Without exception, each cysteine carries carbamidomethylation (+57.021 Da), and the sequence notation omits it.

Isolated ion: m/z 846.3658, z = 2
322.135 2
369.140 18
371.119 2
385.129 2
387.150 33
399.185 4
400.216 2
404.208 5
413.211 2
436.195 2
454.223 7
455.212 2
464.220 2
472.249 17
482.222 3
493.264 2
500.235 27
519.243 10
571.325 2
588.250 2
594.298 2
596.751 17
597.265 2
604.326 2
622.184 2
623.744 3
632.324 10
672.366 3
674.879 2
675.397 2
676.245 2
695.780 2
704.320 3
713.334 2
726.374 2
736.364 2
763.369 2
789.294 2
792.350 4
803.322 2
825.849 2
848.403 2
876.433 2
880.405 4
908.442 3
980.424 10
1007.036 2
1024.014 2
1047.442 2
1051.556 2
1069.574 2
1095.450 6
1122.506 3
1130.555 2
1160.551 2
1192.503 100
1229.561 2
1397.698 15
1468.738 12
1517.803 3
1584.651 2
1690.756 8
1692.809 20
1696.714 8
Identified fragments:
y4 404.208
y5 519.243
y6 632.324
y7 792.350
y9 980.424
y10 1095.450
y11 1192.503
y11 2+ 596.751
b3 387.150
b4 500.235
y11-NH3 2+ 588.250
b3-H2O 369.140
b4-H2O 482.222
Hits:
1) EEQIPDGMCIDAEGK, 99%
Modified residues: only the fixed ones
Chemical formula: C68H110N18O28S2
Precursor mass error: -0.5 ppm
Backbone bonds with an ion: 8 of 14
Observed mass: 1690.717 Da

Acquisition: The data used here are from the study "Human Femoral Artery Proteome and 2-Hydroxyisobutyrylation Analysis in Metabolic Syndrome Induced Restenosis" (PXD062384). Organism: Homo sapiens. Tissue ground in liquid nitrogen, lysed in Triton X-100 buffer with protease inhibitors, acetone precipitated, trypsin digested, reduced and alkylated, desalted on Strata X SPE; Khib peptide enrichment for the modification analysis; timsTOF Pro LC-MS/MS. The enzyme used for digestion was trypsin. MS instrument: timsTOF Pro. Fragment m/z values are singly charged equivalents where a charge could be assigned, and as recorded otherwise.